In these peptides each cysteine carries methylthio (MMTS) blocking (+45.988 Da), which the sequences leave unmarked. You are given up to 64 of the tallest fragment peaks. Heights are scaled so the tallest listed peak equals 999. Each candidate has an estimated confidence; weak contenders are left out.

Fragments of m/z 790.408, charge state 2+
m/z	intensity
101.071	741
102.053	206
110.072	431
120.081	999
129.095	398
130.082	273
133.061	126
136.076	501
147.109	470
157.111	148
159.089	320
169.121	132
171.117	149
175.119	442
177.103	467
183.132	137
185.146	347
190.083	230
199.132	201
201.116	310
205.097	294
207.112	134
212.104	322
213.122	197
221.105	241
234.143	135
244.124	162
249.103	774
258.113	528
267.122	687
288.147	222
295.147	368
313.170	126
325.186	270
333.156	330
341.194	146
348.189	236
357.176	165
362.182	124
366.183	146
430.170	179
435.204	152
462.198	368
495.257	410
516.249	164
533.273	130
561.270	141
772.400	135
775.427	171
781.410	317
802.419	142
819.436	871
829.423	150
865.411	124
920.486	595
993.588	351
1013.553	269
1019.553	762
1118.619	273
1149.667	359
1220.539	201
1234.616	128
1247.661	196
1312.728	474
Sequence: GFQEVVTPNIFNSK
P(correct): 99%
Other candidates: none close
PTMs: none | Bonds covered: 9 of 13 | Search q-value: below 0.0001
Labelled peaks:
  101.071 imm Q
  120.081 imm F
  177.103 a2
  205.097 b2
  234.143 y2
  325.186 int(PNI)
  333.156 b3
  348.189 y3
  357.176 int(QEV)
  462.198 b4
  495.257 y4
  533.273 a5
  561.270 b5
  781.410 p-H2O²⁺
  819.436 y7
  920.486 y8
  1019.553 y9
  1118.619 y10
  1247.661 y11

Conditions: Organism of origin: Gallus gallus. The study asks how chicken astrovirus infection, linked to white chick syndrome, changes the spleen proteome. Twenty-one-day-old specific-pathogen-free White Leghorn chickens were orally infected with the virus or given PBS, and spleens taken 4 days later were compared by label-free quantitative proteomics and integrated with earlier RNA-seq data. Recorded for this sample: strain: specific-pathogen-free White Leghorn; material: spleen; time: 4 days post-infection. The peptides result from digestion with trypsin. Instrument of acquisition: Q Exactive.